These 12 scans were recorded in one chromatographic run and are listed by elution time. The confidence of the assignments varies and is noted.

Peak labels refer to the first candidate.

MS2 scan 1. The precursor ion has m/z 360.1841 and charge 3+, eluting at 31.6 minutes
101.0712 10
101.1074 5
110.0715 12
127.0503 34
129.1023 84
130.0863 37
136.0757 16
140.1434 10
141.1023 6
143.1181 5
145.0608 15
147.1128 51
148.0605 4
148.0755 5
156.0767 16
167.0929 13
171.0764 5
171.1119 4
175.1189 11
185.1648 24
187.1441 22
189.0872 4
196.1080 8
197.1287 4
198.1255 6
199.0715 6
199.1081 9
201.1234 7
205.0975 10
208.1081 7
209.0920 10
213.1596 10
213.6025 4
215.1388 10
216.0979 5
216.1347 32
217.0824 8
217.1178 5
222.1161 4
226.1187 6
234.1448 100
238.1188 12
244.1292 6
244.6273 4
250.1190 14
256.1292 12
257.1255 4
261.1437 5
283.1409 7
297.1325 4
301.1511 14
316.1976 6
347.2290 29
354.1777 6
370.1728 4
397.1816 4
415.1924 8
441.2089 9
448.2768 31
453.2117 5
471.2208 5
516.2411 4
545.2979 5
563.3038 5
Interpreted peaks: 147.1128 (y1), 234.1448 (y2), 347.2290 (y3), 448.2768 (y4), 563.3038 (y5), 301.1511 (b2), 415.1924 (b3), 516.2411 (b4), 129.1023 (y1-H2O), 130.0863 (y1-NH3), 216.1347 (y2-H2O), 217.1178 (y2-NH3), 545.2979 (y5-H2O), 283.1409 (b2-H2O), 397.1816 (b3-H2O), 145.0608 (a1), 354.1777 (p-H2O^3), 187.1441 (int. TL-CO), 189.0872 (int. TD-CO), 197.1287 (int. TL-H2O), 199.0715 (int. TD-H2O), 201.1234 (int. LS), 215.1388 (int. TL), 216.0979 (int. NT), 217.0824 (int. TD), 101.1074 (K immonium)
Best hit: (cam)-DKNTDTLSK, probability 70%; alternatively anything else, probability 30%

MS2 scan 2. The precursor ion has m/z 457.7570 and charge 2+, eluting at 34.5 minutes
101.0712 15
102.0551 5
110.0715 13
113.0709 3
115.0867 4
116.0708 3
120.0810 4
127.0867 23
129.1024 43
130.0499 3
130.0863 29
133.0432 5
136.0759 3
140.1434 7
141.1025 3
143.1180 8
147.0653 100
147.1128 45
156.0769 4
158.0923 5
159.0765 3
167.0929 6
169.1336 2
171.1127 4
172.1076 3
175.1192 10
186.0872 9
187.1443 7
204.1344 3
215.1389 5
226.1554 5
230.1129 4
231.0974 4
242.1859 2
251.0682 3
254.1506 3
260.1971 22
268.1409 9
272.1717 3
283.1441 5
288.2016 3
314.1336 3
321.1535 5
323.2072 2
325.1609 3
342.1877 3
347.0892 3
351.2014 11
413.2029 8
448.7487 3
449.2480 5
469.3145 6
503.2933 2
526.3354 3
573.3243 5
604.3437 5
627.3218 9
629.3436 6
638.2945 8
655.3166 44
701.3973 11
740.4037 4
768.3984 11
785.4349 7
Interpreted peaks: none
Best hit: unknown

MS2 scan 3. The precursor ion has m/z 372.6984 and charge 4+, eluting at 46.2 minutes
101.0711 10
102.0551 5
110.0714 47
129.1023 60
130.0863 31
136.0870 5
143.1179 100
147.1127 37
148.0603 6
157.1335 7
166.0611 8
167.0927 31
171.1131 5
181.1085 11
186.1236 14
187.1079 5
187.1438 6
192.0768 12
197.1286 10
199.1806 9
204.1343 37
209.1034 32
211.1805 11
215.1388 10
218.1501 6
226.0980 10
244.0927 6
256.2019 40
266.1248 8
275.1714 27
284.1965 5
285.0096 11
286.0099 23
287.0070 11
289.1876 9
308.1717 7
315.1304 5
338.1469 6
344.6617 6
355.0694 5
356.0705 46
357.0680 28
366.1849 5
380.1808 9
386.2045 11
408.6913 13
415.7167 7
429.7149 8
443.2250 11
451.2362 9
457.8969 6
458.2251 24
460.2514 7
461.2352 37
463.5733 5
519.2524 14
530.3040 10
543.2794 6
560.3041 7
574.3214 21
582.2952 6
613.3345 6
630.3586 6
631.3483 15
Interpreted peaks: 147.1127 (y1), 204.1343 (y2), 275.1714 (y3), 460.2514 (y5), 630.3586 (y7), 463.5733 (y13^3), 171.1131 (b2), 308.1717 (b3), 429.7149 (b7^2), 458.2251 (b8^2), 543.2794 (b10^2), 129.1023 (y1-H2O), 130.0863 (y1-NH3), 186.1236 (y2-H2O), 187.1079 (y2-NH3), 386.2045 (y4-NH3), 443.2250 (y5-NH3), 613.3345 (y7-NH3), 461.2352 (y9-NH3^2), 582.2952 (y11-NH3^2), 143.1179 (a2), 181.1085 (int. AH-CO), 209.1034 (int. AH), 338.1469 (int. AHE), 101.0711 (Q immonium), 102.0551 (E immonium), 110.0714 (H immonium)
Best hit: VAHEINH(cam)GIGQAGK, probability 45%; alternatively VAHE(cam)INHGIGQAGK, probability 10%; alternatively (cam)-VAHEINHGIGQAGK, probability 10%; alternatively VAH(cam)EINHGIGQAGK, probability 5%; alternatively anything else, probability 30%

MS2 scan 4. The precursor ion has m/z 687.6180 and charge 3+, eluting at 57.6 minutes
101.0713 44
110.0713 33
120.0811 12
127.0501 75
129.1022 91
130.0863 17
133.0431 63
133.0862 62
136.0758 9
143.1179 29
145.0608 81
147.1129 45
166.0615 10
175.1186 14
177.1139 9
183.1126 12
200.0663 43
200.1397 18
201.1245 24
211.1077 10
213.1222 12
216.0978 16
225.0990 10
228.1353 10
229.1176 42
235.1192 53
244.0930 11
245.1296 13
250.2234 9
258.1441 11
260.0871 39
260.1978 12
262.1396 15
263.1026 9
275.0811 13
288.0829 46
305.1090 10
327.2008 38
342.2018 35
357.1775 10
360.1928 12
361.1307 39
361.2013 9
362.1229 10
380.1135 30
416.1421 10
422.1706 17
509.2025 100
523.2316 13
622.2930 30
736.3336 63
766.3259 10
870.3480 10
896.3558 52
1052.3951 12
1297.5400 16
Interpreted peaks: 147.1129 (y1), 262.1396 (y2), 422.1706 (y3), 509.2025 (y4), 622.2930 (y5), 736.3336 (y6), 896.3558 (y7), 1297.5400 (y11), 766.3259 (y13^2), 288.0829 (b2), 416.1421 (b3), 1052.3951 (b9), 129.1022 (y1-H2O), 130.0863 (y1-NH3), 145.0608 (a1), 260.0871 (a2), 101.0713 (Q immonium), 110.0713 (H immonium), 133.0431 (C(cam) immonium)
Best hit: (cam)-DDQNPHSSNIC(cam)NISC(cam)DK, probability 70%; alternatively anything else, probability 30%

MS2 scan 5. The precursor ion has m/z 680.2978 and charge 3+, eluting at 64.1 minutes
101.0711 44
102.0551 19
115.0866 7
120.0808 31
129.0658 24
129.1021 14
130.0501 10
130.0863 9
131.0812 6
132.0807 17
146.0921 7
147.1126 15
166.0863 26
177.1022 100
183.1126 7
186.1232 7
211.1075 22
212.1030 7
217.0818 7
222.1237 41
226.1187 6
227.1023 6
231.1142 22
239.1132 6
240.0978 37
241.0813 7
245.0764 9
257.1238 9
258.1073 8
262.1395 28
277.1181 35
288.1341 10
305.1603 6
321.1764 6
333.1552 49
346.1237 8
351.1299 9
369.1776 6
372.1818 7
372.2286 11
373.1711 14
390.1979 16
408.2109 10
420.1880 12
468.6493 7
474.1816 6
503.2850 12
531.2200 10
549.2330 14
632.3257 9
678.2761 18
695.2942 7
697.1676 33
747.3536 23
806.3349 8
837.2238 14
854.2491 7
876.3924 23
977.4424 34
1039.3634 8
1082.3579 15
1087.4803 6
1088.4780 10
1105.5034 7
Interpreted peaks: 147.1126 (y1), 262.1395 (y2), 390.1979 (y3), 503.2850 (y4), 632.3257 (y5), 747.3536 (y6), 876.3924 (y7), 977.4424 (y8), 1105.5034 (y9), 333.1552 (b2), 420.1880 (b3), 549.2330 (b4), 678.2761 (b5), 806.3349 (b6), 129.1021 (y1-H2O), 130.0863 (y1-NH3), 373.1711 (y3-NH3), 1087.4803 (y9-H2O), 1088.4780 (y9-NH3), 531.2200 (b4-H2O), 177.1022 (a1), 305.1603 (a2), 217.0818 (int. SE), 240.0978 (int. EQ-H2O), 245.0764 (int. ED), 257.1238 (int. QQ), 258.1073 (int. EQ), 346.1237 (int. SEE), 474.1816 (int. QSEE), 101.0711 (Q immonium), 102.0551 (E immonium), 120.0808 (F immonium)
Best hit: (cam)-FQSEEQQQTEDELQDK, probability 70%; alternatively anything else, probability 30%

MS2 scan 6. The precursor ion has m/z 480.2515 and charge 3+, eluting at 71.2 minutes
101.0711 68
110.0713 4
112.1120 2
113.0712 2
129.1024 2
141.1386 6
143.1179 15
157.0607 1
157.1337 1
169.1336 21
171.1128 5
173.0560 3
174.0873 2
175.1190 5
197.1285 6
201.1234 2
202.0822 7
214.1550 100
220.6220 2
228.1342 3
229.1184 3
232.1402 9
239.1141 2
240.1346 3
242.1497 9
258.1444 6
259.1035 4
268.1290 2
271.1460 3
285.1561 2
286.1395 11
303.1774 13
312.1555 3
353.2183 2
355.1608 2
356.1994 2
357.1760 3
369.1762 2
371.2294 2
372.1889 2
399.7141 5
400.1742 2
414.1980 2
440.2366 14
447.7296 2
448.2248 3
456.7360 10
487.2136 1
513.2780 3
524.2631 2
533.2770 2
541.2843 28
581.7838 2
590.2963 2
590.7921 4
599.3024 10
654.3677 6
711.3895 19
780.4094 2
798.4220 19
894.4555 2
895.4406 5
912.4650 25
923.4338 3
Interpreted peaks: 175.1190 (y1), 232.1402 (y2), 303.1774 (y3), 440.2366 (y4), 220.6220 (y4^2), 541.2843 (y5), 271.1460 (y5^2), 654.3677 (y6), 711.3895 (y7), 356.1994 (y7^2), 798.4220 (y8), 399.7141 (y8^2), 912.4650 (y9), 456.7360 (y9^2), 513.2780 (y10^2), 599.3024 (y12^2), 242.1497 (b2), 357.1760 (b3), 414.1980 (b4), 524.2631 (y5-NH3), 780.4094 (y8-H2O), 894.4555 (y9-H2O), 895.4406 (y9-NH3), 447.7296 (y9-H2O^2), 448.2248 (y9-NH3^2), 533.2770 (y11-NH3^2), 590.2963 (y12-H2O^2), 590.7921 (y12-NH3^2), 101.0711 (a1), 214.1550 (a2), 143.1179 (int. GI-CO), 171.1128 (int. GI), 173.0560 (int. DG), 174.0873 (int. NS-CO), 201.1234 (int. LD-CO), 202.0822 (int. NS), 228.1342 (int. IN), 229.1184 (int. LD), 239.1141 (int. TH), 240.1346 (int. SGI-H2O), 258.1444 (int. SGI), 259.1035 (int. NSG), 285.1561 (int. GIN), 286.1395 (int. LDG), 372.1889 (int. GINS), 110.0713 (H immonium)
Best hit: (cam)-ALDGINSGITHAGR, probability 70%; alternatively anything else, probability 30%

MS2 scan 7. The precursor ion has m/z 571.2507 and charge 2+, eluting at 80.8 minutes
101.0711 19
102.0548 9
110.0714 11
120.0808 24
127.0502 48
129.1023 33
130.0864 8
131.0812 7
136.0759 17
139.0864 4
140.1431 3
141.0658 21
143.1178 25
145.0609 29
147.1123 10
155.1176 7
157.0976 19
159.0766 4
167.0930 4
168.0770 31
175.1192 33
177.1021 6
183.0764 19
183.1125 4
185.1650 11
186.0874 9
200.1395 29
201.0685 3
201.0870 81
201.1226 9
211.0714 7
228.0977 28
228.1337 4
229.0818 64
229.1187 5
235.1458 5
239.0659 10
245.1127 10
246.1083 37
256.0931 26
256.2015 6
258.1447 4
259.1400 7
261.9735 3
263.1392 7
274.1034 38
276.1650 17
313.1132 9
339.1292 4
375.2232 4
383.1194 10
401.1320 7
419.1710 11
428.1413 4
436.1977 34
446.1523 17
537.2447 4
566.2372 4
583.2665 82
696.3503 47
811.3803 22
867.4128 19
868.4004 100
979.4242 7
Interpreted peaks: 175.1192 (y1), 276.1650 (y2), 436.1977 (y3), 583.2665 (y4), 696.3503 (y5), 811.3803 (y6), 868.4004 (y7), 274.1034 (b2), 446.1523 (b4), 259.1400 (y2-NH3), 419.1710 (y3-NH3), 566.2372 (y4-NH3), 256.0931 (b2-H2O), 313.1132 (b3-H2O), 428.1413 (b4-H2O), 145.0609 (a1), 246.1083 (a2), 131.0812 (int. TG-CO), 141.0658 (int. TG-H2O), 159.0766 (int. TG), 201.1226 (int. DI-CO), 229.1187 (int. DI), 120.0808 (F immonium)
Best hit: (cam)-DTGDIFC(cam)TR, probability 60%; alternatively D(cam)TGDIFC(cam)TR, probability 5%; alternatively anything else, probability 35%

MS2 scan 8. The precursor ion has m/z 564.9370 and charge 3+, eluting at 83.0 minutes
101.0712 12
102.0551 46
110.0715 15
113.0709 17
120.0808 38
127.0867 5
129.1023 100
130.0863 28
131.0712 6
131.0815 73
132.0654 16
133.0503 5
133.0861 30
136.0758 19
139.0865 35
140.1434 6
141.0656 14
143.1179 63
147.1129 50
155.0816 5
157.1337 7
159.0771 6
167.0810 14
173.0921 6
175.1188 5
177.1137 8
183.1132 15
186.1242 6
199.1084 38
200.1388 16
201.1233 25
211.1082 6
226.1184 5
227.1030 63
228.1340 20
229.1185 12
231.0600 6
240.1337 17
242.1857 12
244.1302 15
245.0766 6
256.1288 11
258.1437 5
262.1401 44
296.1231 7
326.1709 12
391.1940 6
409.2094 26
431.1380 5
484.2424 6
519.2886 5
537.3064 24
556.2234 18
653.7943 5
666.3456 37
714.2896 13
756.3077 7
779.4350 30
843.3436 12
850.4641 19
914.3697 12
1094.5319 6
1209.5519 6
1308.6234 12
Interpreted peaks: 147.1129 (y1), 262.1401 (y2), 409.2094 (y3), 537.3064 (y4), 666.3456 (y5), 779.4350 (y6), 850.4641 (y7), 1094.5319 (y9), 1209.5519 (y10), 1308.6234 (y11), 159.0771 (b1), 256.1288 (b2), 484.2424 (b4), 714.2896 (b6), 843.3436 (b7), 914.3697 (b8), 129.1023 (y1-H2O), 130.0863 (y1-NH3), 244.1302 (y2-H2O), 391.1940 (y3-H2O), 519.2886 (y4-H2O), 131.0815 (a1), 228.1340 (a2), 199.1084 (int. PE-CO), 201.1233 (int. EV-CO), 211.1082 (int. EV-H2O), 227.1030 (int. PE), 229.1185 (int. EV), 231.0600 (int. DD), 240.1337 (int. EK-H2O), 245.0766 (int. DE), 258.1437 (int. EK), 326.1709 (int. PEV), 431.1380 (int. DDEA), 556.2234 (int. PEVDD), 102.0551 (E immonium), 120.0808 (F immonium)
Best hit: (cam)-TPEVDDEALEKFDK, probability 75%; alternatively anything else, probability 25%

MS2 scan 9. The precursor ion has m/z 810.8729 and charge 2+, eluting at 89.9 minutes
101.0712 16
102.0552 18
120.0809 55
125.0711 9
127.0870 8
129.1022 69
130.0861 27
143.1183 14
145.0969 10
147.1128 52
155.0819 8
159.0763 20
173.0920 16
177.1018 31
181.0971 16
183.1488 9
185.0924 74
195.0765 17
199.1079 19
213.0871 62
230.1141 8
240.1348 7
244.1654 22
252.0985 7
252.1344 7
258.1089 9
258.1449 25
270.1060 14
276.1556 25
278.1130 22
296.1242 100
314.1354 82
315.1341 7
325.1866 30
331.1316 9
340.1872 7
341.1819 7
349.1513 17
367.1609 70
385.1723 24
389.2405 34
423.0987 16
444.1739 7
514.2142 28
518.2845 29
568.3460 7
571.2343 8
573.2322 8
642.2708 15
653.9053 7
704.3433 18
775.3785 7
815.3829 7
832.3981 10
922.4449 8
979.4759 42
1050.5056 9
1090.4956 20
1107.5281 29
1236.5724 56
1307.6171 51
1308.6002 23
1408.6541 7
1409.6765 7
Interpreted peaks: 147.1128 (y1), 276.1556 (y2), 389.2405 (y3), 518.2845 (y4), 704.3433 (y5), 832.3981 (y6), 979.4759 (y7), 1107.5281 (y8), 1236.5724 (y9), 1307.6171 (y10), 1408.6541 (y11), 213.0871 (b2), 314.1354 (b3), 385.1723 (b4), 514.2142 (b5), 642.2708 (b6), 129.1022 (y1-H2O), 130.0861 (y1-NH3), 258.1449 (y2-H2O), 815.3829 (y6-NH3), 1090.4956 (y8-NH3), 195.0765 (b2-H2O), 296.1242 (b3-H2O), 367.1609 (b4-H2O), 185.0924 (a2), 145.0969 (int. TA-CO), 155.0819 (int. TA-H2O), 173.0920 (int. TA), 181.0971 (int. PT-H2O), 199.1079 (int. PT), 230.1141 (int. EQ-CO), 258.1089 (int. EQ), 444.1739 (int. QE(cam)E), 101.0712 (Q immonium), 102.0552 (E immonium), 120.0809 (F immonium)
Best hit: DPTAEQFQE(cam)ELEK, probability 70%; alternatively anything else, probability 30%

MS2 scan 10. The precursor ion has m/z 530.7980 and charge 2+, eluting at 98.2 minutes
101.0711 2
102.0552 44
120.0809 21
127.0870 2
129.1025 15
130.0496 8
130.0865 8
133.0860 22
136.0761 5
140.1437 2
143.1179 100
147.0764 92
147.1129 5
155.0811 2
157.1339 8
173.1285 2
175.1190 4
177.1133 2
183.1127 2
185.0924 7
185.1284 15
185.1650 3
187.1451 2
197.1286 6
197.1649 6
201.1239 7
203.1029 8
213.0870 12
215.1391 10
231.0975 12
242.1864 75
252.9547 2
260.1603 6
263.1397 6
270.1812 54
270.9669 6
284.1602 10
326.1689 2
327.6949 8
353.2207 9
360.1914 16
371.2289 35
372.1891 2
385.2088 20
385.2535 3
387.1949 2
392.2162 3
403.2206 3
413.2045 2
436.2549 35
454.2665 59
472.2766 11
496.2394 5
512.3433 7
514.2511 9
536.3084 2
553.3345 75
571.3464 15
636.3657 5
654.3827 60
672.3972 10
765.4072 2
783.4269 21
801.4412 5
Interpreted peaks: 147.0764 (y2), 260.1603 (y3), 270.1812 (b2), 371.2289 (b3), 472.2766 (b4), 571.3464 (b5), 672.3972 (b6), 801.4412 (b7), 353.2207 (b3-H2O), 454.2665 (b4-H2O), 553.3345 (b5-H2O), 654.3827 (b6-H2O), 783.4269 (b7-H2O), 143.1179 (a1), 242.1864 (a2), 157.1339 (int. IA-CO), 173.1285 (int. VT-CO), 183.1127 (int. VT-H2O), 185.0924 (int. TT-H2O), 185.1284 (int. IA), 201.1239 (int. VT), 203.1029 (int. TT), 213.0870 (int. TE-H2O), 231.0975 (int. TE), 403.2206 (int. TTVT), 102.0552 (E immonium)
Best hit: (cam)-LVTTVTEIAG, probability 75%; alternatively anything else, probability 25%

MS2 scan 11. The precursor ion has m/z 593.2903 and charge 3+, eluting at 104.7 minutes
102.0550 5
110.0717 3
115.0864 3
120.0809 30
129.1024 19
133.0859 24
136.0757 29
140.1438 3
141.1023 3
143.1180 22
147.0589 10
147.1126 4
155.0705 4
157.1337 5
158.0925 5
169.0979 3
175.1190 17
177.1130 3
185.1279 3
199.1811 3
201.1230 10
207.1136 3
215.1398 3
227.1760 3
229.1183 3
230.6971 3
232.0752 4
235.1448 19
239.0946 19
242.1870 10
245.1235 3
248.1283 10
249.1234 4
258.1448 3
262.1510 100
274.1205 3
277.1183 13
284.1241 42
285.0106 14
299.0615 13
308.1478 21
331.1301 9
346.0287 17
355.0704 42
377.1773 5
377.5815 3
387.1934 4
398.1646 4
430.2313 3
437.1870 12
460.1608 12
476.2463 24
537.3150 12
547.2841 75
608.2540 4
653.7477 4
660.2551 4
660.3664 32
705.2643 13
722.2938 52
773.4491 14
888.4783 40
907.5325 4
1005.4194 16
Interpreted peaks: 175.1190 (y1), 262.1510 (y2), 377.1773 (y3), 476.2463 (y4), 547.2841 (y5), 660.3664 (y6), 773.4491 (y7), 888.4783 (y8), 437.1870 (b3), 608.2540 (b5), 722.2938 (b6), 1005.4194 (b9), 158.0925 (y1-NH3), 245.1235 (y2-NH3), 705.2643 (b6-NH3), 141.1023 (int. PA-CO), 157.1337 (int. LA-CO), 169.0979 (int. PA), 185.1279 (int. LA), 199.1811 (int. LL-CO), 201.1230 (int. DL-CO), 227.1760 (int. LL), 229.1183 (int. DL), 284.1241 (int. PAD), 398.1646 (int. NPAD), 136.0757 (Y immonium)
Best hit: (carb)-YVMGNNPADLLAVDSR, probability 90%
Molecular formula: C75H120N22O26S; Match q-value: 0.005; Stretches of unproven order: Y1-M3, G4-N5, P7-A8

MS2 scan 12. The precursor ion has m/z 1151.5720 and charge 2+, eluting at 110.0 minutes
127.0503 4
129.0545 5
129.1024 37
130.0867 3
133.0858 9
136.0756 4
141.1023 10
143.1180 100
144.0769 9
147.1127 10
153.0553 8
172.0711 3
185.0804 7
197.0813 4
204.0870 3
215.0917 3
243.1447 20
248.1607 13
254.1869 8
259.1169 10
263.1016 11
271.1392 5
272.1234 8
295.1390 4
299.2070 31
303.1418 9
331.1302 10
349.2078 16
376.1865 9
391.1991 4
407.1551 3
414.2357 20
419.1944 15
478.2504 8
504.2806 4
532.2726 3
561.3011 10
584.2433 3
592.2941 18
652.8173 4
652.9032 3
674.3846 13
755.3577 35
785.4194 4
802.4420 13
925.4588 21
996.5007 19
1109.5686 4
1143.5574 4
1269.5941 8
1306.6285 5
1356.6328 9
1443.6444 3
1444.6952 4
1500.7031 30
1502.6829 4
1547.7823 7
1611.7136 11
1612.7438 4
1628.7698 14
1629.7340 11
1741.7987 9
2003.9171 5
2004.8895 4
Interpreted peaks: 147.1127 (y1), 248.1607 (y2), 349.2078 (y3), 478.2504 (y4), 592.2941 (y5), 755.3577 (y6), 925.4588 (y8), 996.5007 (y9), 1109.5686 (y10), 1269.5941 (y11), 1356.6328 (y12), 1500.7031 (y14), 1628.7698 (y15), 2003.9171 (y18), 299.2070 (b2), 414.2357 (b3), 561.3011 (b4), 674.3846 (b5), 802.4420 (b6), 1306.6285 (b11), 1547.7823 (b14), 129.1024 (y1-H2O), 130.0867 (y1-NH3), 1611.7136 (y15-NH3), 785.4194 (b6-NH3), 143.1180 (a1), 263.1016 (int. DF), 376.1865 (int. DFL), 391.1991 (int. KDF), 407.1551 (int. YNE), 504.2806 (int. KDFL), 136.0756 (Y immonium)
Best hit: (cam)-IKDFLQGSSC(cam)IAGIYNETTK, probability 70%; alternatively anything else, probability 30%

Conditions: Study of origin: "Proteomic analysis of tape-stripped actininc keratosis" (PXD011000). In terms of species, the sample is from Homo sapiens. The study evaluates tape stripping of the stratum corneum as a non-invasive way to profile the skin proteome in actinic keratosis. Tape strips from lesional and normal skin of five patients were analysed by label-free LC-MS/MS, each in two technical replicate injections. Tape-stripped stratum corneum; RapiGest extraction with sonication and heating, TCEP reduction, iodoacetamide alkylation, trypsin digestion, Oasis HLB desalting; label-free LC-MS/MS on Q Exactive. Recorded for this sample: material: skin stratum corneum (tape strip); clinical group: actinic keratosis lesion. Enzyme: trypsin. MS/MS on Q Exactive, fragmentation by HCD.